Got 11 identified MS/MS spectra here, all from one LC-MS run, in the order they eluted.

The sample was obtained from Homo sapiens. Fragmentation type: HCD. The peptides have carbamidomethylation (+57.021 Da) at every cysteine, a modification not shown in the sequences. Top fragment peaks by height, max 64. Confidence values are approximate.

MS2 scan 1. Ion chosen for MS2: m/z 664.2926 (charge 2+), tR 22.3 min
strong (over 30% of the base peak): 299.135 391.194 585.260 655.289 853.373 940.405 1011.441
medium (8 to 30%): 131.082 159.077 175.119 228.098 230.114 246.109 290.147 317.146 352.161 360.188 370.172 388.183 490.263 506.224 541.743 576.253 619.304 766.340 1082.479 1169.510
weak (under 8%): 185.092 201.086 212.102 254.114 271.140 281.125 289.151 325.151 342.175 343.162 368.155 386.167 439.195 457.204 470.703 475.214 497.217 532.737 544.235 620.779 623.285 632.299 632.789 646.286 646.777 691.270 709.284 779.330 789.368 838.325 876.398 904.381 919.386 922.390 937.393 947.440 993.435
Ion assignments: 940.405 (y8+), 1011.441 (y9+), 299.135 (b4-H2O+), 585.260 (y11++), 853.373 (y7+), 655.289 (precursor-H2O++), 391.194 (y3+), 159.077 (b2+), 388.183 (b5+), 370.172 (b5-H2O+), 317.146 (b4+), 576.253 (y11-H2O++), 246.109 (b3+), 228.098 (b3-H2O+), 506.224 (y9++), 1082.479 (y10+), 1169.510 (y11+), 131.082 (a2+), 766.340 (y6+), 541.743 (y10++), 619.304 (y5+), 230.114 (internal ASA), 175.119 (y1+), 290.147 (y2+), 490.263 (y4+), 360.188 (a5+), 632.299 (precursor-CH4SO++), 457.204 (b6-H2O+), 475.214 (b6+), 937.393 (b10+), 620.779 (y12++), 947.440 (y9-CH4SO+), 532.737 (y10-H2O++), 470.703 (y8++), 212.102 (internal ASA-H2O), 919.386 (b10-H2O+), 922.390 (y8-H2O+), 691.270 (b8-H2O+), 497.217 (y9-H2O++), 993.435 (y9-H2O+), 544.235 (b7-H2O+), 289.151 (a4+), 709.284 (b8+), 838.325 (b9+)
Likeliest peptide: SASAASSM[Oxidation]EVTDR - near certain
Modified residues: oxidation on M8
Calculated mass: 1326.5722 Da
Precursor error: -1.1 ppm
From protein: Echinoderm microtubule-associated protein-like 1 (EML1, O00423)
Protein positions: 25-37

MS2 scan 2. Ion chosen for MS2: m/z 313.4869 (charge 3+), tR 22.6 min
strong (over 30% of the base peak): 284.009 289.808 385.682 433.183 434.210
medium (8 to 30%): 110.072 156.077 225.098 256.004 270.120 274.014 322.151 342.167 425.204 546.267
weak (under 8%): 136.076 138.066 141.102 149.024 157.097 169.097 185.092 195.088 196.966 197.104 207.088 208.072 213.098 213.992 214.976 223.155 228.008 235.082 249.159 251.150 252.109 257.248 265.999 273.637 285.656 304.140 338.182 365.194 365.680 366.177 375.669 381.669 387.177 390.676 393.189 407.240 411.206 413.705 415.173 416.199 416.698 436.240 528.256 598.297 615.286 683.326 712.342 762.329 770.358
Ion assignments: 289.808 (y8+++), 434.210 (y8++), 385.682 (y7++), 433.183 (y4+), 342.167 (y6++), 546.267 (y5+), 110.072 (imm(H)), 156.077 (y1+), 270.120 (y3+), 322.151 (internal PSH), 225.098 (internal SH), 425.204 (y8-H2O++), 304.140 (internal PSH-H2O), 141.102 (a2+), 683.326 (y6+), 136.076 (imm(Y)), 213.098 (y2+), 770.358 (y7+), 273.637 (y5++), 338.182 (internal SHI), 393.189 (b4+), 185.092 (internal PS), 157.097 (internal PS-CO), 223.155 (internal HI-CO), 169.097 (b2+), 251.150 (internal HI), 138.066 (y1-H2O+), 197.104 (internal SH-CO), 415.173 (y4-H2O+), 598.297 (internal PSHIY), 365.194 (a4+), 207.088 (internal SH-H2O), 195.088 (y2-H2O+), 252.109 (y3-H2O+)
Likeliest peptide: APSHIYGGH - near certain
Modified residues: none
Calculated mass: 937.4406 Da
Precursor error: -1.9 ppm
From protein: Echinoderm microtubule-associated protein-like 1 (EML1, O00423)
Protein positions: 775-783

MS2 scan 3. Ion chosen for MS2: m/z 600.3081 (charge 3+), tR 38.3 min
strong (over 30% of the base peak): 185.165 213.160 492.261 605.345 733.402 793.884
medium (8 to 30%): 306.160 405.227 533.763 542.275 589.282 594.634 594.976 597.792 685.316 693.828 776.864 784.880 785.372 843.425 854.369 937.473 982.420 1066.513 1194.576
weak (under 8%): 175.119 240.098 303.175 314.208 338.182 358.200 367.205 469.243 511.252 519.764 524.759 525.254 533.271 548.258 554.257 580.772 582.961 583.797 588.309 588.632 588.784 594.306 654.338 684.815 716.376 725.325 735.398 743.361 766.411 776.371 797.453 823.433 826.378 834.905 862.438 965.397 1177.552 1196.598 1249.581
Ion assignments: 492.261 (y4+), 605.345 (y5+), 793.884 (y14++), 185.165 (a2+), 213.160 (b2+), 733.402 (y6+), 785.372 (y14-NH3++), 533.763 (b10++), 597.792 (b11++), 1066.513 (b10+), 589.282 (b11-NH3++), 693.828 (y12++), 1194.576 (b11+), 937.473 (b9+), 405.227 (y3+), 306.160 (y2+), 784.880 (y14-H2O++), 594.634 (precursor-NH3+++), 843.425 (y15++), 685.316 (y12-NH3++), 358.200 (y6-H2O++), 588.784 (b11-H2O++), 594.306 (precursor-H2O+++), 524.759 (b10-H2O++), 303.175 (y5++), 175.119 (y1+), 654.338 (b12++), 338.182 (internal TVH), 862.438 (y7+), 716.376 (y6-NH3+), 1177.552 (b11-NH3+), 469.243 (b9++), 525.254 (b10-NH3++), 834.905 (y15-NH3++), 766.411 (b7+), 1249.581 (y11+), 314.208 (b3+), 743.361 (y13++), 684.815 (y12-H2O++), 823.433 (b8+), 367.205 (y6++)
Likeliest peptide: LVTVHTDGNEQLSVMR - near certain
Modified residues: none
Calculated mass: 1797.9043 Da
Precursor error: -1.0 ppm
From protein: Echinoderm microtubule-associated protein-like 1 (EML1, O00423)
Protein positions: 618-633

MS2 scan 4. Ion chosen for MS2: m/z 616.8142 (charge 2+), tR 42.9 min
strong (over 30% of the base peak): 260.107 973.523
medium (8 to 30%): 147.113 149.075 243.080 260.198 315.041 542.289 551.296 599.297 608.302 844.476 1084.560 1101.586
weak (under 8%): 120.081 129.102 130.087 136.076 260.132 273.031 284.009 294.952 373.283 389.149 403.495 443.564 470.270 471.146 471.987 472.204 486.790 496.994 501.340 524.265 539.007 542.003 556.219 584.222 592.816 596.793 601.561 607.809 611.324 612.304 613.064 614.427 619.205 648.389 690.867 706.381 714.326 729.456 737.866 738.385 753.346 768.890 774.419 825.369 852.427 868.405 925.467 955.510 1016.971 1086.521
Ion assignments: 973.523 (y8+), 260.107 (b2+), 608.302 (precursor-NH3++), 844.476 (y7+), 542.289 (y9-H2O++), 1084.560 (y9-NH3+), 243.080 (b2-NH3+), 551.296 (y9++), 147.113 (y1+), 1101.586 (y9+), 260.198 (y2+), 614.427 (y5+), 373.283 (y3+), 501.340 (y4+), 389.149 (b3+), 729.456 (y6+), 955.510 (y8-H2O+), 129.102 (y1-H2O+), 607.809 (precursor-H2O++), 130.087 (y1-NH3+), 1086.521 (b9+), 619.205 (b5+), 472.204 (internal DDIQ)
Likeliest peptide: MQEDDIQLLK - near certain
Modified residues: none
Calculated mass: 1231.6118 Da
Precursor error: +1.6 ppm
From protein: Echinoderm microtubule-associated protein-like 1 (EML1, O00423)
Protein positions: 47-56

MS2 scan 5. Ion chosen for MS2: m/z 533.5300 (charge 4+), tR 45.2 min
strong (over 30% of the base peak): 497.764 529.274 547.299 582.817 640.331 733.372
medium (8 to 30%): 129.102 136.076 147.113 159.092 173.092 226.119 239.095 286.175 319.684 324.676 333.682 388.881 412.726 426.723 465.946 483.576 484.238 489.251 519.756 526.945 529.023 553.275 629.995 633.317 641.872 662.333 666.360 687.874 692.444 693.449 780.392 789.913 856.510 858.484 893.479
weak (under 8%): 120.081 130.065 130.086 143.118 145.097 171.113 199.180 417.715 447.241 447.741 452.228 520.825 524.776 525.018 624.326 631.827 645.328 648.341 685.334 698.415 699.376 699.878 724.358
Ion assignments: 640.331 (y11++), 733.372 (y12++), 582.817 (y10++), 529.274 (precursor-NH3++++), 547.299 (y9++), 497.764 (y8++), 484.238 (b8++), 426.723 (b7++), 173.092 (internal AT), 159.092 (imm(W)), 529.023 (precursor-H2O++++), 629.995 (y16+++), 489.251 (y12+++), 666.360 (b6+), 129.102 (y1-H2O+), 147.113 (y1+), 324.676 (b6-H2O++), 333.682 (b6++), 519.756 (b9++), 286.175 (internal ATL), 226.119 (b2-H2O+), 662.333 (b17+++), 526.945 (y13+++), 789.913 (y13++), 388.881 (y10+++), 553.275 (b5+), 648.341 (b6-H2O+), 724.358 (y12-H2O++), 130.086 (y1-NH3+), 145.097 (internal AT-CO), 452.228 (b4+), 417.715 (b7-H2O++), 171.113 (internal AV), 143.118 (internal AV-CO), 631.827 (y11-NH3++)
Likeliest peptide: DKHATLWDAVGHRPVWDK - very likely
Modified residues: none
Calculated mass: 2130.0759 Da
Precursor error: +7.0 ppm
From protein: Echinoderm microtubule-associated protein-like 1 (EML1, O00423)
Protein positions: 564-581

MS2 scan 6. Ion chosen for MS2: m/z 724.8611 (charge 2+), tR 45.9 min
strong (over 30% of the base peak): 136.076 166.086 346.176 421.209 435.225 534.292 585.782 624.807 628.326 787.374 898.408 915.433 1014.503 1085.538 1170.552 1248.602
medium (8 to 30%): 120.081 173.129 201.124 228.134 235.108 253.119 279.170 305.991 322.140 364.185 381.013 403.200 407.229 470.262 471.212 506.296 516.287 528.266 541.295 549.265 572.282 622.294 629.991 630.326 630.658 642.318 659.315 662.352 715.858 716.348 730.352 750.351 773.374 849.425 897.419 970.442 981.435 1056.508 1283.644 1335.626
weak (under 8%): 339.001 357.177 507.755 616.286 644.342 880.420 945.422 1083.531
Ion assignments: 787.374 (y8+), 1014.503 (y10+), 915.433 (y9+), 1170.552 (b12+), 898.408 (y9-NH3+), 136.076 (imm(Y)), 435.225 (b4+), 1085.538 (y11+), 346.176 (b3-H2O+), 585.782 (b12++), 166.086 (y1+), 421.209 (internal SYAV), 534.292 (b5+), 1248.602 (y12+), 624.807 (y12++), 201.124 (b2+), 659.315 (y6+), 364.185 (b3+), 1283.644 (b13+), 642.318 (b13++), 322.140 (internal SYA), 662.352 (b6+), 120.081 (imm(F)), 897.419 (y9-H2O+), 407.229 (a4+), 1335.626 (y13+), 235.108 (internal YA), 730.352 (y7+), 715.858 (precursor-H2O++), 506.296 (a5+), 173.129 (a2+), 516.287 (b5-H2O+), 279.170 (y2+), 1056.508 (b10+), 716.348 (precursor-NH3++), 228.134 (internal VQ), 616.286 (y12-NH3++), 644.342 (b6-H2O+), 507.755 (y10++), 357.177 (internal EGGI)
Likeliest peptide: ISYAVQGAHEGGIF - near certain
Modified residues: none
Calculated mass: 1447.7096 Da
Precursor error: -1.3 ppm
From protein: Echinoderm microtubule-associated protein-like 1 (EML1, O00423)
Protein positions: 451-464

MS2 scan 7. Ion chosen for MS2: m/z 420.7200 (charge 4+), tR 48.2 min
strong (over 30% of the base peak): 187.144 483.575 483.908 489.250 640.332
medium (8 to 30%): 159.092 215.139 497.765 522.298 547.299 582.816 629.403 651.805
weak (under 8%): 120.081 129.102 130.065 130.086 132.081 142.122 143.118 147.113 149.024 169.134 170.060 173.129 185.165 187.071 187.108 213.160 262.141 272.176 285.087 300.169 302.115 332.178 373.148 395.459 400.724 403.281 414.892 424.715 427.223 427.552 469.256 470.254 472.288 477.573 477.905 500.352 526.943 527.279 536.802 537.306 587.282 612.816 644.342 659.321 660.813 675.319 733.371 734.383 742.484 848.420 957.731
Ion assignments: 187.144 (a2+), 640.332 (y11++), 489.250 (y12+++), 497.765 (y8++), 582.816 (y10++), 159.092 (imm(W)), 215.139 (b2+), 547.299 (y9++), 147.113 (y1+), 302.115 (internal WD), 733.371 (y12++), 427.223 (y11+++), 130.086 (y1-NH3+), 129.102 (y1-H2O+), 644.342 (y5+), 262.141 (y2+), 300.169 (internal LW), 469.256 (y7++), 526.943 (y13+++), 272.176 (internal LW-CO), 332.178 (y8+++), 400.724 (y6++), 587.282 (b5+), 187.071 (internal DA), 395.459 (y13++++)
Likeliest peptide: TLWDAVGHRPVWDK - near certain
Modified residues: none
Calculated mass: 1678.8580 Da
Precursor error: -4.2 ppm
From protein: Echinoderm microtubule-associated protein-like 1 (EML1, O00423)
Protein positions: 568-581

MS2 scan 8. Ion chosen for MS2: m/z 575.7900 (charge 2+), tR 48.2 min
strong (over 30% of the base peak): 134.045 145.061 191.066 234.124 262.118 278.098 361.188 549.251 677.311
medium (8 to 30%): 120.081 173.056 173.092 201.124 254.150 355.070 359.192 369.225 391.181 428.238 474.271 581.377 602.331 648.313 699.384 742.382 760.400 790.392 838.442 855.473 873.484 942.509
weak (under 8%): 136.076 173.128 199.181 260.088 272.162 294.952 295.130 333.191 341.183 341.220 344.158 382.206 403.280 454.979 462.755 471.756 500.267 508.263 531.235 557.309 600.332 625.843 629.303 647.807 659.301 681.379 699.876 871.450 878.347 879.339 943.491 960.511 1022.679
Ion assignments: 361.188 (b3+), 278.098 (y3+), 191.066 (y2+), 262.118 (b2+), 134.045 (y1+), 234.124 (a2+), 549.251 (y6+), 677.311 (y7+), 145.061 (internal SG), 391.181 (y4+), 120.081 (imm(F)), 474.271 (b4+), 760.400 (b7+), 742.382 (b7-H2O+), 790.392 (y8+), 855.473 (b8-H2O+), 359.192 (internal GTLS), 254.150 (internal GTL-H2O), 602.331 (b5+), 201.124 (internal LS), 873.484 (b8+), 173.056 (y2-H2O+), 942.509 (b9-H2O+), 260.088 (y3-H2O+), 960.511 (b9+), 943.491 (b9-NH3+), 333.191 (a3+), 659.301 (y7-H2O+), 341.220 (internal VLQ), 871.450 (y9-H2O+), 173.128 (internal LS-CO), 344.158 (b3-NH3+), 272.162 (internal GTL)
Likeliest peptide: NFVLQGTLSGD - near certain
Modified residues: none
Calculated mass: 1149.5666 Da
Precursor error: -1.0 ppm
From protein: Echinoderm microtubule-associated protein-like 1 (EML1, O00423)
Protein positions: 524-534

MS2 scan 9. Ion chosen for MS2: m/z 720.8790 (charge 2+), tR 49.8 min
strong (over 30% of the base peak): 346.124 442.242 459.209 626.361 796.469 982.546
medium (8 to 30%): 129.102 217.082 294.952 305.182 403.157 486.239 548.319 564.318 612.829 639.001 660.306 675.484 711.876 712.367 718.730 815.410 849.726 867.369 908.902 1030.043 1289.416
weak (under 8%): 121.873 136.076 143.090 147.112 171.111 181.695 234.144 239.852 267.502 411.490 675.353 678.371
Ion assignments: 796.469 (y8+), 982.546 (y9+), 346.124 (b3+), 459.209 (b4+), 626.361 (y6+), 442.242 (y4+), 217.082 (b2+), 711.876 (precursor-H2O++), 712.367 (precursor-NH3++), 548.319 (y10++), 129.102 (y1-H2O+), 305.182 (y3+), 234.144 (y2+), 147.112 (y1+), 171.111 (internal GL)
Likeliest peptide: TDELWGLAIHASK - near certain
Modified residues: none
Calculated mass: 1439.7409 Da
Precursor error: +1.8 ppm
From protein: Echinoderm microtubule-associated protein-like 1 (EML1, O00423)
Protein positions: 543-555

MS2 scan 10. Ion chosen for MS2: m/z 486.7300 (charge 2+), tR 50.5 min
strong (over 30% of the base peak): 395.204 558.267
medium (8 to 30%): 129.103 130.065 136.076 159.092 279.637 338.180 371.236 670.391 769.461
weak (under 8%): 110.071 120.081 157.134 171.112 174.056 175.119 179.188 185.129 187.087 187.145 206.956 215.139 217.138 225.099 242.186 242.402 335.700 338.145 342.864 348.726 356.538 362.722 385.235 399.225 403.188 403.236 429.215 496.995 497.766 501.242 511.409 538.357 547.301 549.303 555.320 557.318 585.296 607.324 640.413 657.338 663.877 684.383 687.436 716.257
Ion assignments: 558.267 (y4+), 395.204 (y3+), 136.076 (imm(Y)), 279.637 (y4++), 159.092 (imm(W)), 338.180 (y2+), 175.119 (y1+), 657.338 (y5+)
Likeliest peptide: EWVYGYR - very likely
Modified residues: none
Calculated mass: 971.4501 Da
Precursor error: -4.8 ppm

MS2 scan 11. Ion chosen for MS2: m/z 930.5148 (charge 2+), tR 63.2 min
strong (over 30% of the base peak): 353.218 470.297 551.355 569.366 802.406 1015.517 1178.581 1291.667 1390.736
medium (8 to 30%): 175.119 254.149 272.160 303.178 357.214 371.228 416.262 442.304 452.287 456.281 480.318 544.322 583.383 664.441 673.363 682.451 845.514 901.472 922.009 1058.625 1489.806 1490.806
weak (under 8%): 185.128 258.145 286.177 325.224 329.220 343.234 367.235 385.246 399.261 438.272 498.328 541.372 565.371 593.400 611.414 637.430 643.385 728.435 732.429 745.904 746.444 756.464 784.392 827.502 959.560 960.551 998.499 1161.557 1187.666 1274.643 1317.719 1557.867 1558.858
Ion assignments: 1178.581 (y9+), 1015.517 (y8+), 1291.667 (y10+), 1390.736 (y11+), 569.366 (b6+), 470.297 (b5+), 802.406 (y6+), 353.218 (b4-H2O+), 551.355 (b6-H2O+), 682.451 (b7+), 303.178 (y2+), 673.363 (y5+), 357.214 (internal ASVV), 416.262 (y3+), 175.119 (y1+), 452.287 (b5-H2O+), 1490.806 (y12+ isotope), 901.472 (y7+), 544.322 (y4+), 371.228 (b4+), 1489.806 (y12+), 664.441 (b7-H2O+), 922.009 (precursor-NH3++), 254.149 (b3-H2O+), 1058.625 (b10+), 442.304 (a5+), 845.514 (b8+), 272.160 (b3+), 827.502 (b8-H2O+), 1161.557 (y9-NH3+), 959.560 (b9+), 343.234 (a4+), 185.128 (b2+), 385.246 (internal SVVV), 1187.666 (b11+), 258.145 (internal ASV), 286.177 (internal SVV), 1274.643 (y10-NH3+), 998.499 (y8-NH3+), 784.392 (y6-H2O+), 541.372 (a6+), 1557.867 (b14+)
Likeliest peptide: IASVVVLYNVEEQLQR - near certain
Modified residues: none
Calculated mass: 1859.0153 Da
Precursor error: -0.1 ppm
From protein: Echinoderm microtubule-associated protein-like 1 (EML1, O00423)
Protein positions: 250-265